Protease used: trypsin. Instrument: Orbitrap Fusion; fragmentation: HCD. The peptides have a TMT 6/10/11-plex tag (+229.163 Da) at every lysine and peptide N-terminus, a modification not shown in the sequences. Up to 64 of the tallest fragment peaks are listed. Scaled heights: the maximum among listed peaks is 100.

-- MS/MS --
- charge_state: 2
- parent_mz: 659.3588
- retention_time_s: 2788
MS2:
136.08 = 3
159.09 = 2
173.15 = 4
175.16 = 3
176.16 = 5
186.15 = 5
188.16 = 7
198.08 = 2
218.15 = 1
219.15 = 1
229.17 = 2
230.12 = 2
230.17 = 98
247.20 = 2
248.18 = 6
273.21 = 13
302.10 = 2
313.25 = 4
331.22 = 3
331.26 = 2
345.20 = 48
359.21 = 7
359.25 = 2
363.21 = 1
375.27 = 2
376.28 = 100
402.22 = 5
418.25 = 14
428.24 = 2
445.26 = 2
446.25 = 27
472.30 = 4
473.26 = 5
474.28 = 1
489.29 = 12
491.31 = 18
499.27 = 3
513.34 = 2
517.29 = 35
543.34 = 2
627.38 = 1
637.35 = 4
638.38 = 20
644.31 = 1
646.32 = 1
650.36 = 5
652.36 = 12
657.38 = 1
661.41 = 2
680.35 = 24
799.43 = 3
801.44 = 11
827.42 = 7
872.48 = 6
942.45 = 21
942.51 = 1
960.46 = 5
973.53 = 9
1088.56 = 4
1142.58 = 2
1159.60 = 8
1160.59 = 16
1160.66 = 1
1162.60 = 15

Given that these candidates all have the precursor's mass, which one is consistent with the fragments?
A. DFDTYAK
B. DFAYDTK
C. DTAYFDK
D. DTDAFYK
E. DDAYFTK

Option C.

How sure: 0.99
Peaks accounted for: Imm-Y 136.08 | whole tag 230.17 | b1 345.20 | y1-NH3 359.25 | y1 376.28 | a2 418.25 | b2-H2O 428.24 | b2 446.25 | y2-NH3 474.28 | a3 489.29 | y2 491.31 | b3-H2O 499.27 | b3 517.29 | y3 638.38 | prec-H2O++ 650.36 | a4 652.36 | b4 680.35 | a5 799.43 | y4 801.44 | b5 827.42 | y5 872.48 | b6 942.45 | y6 973.53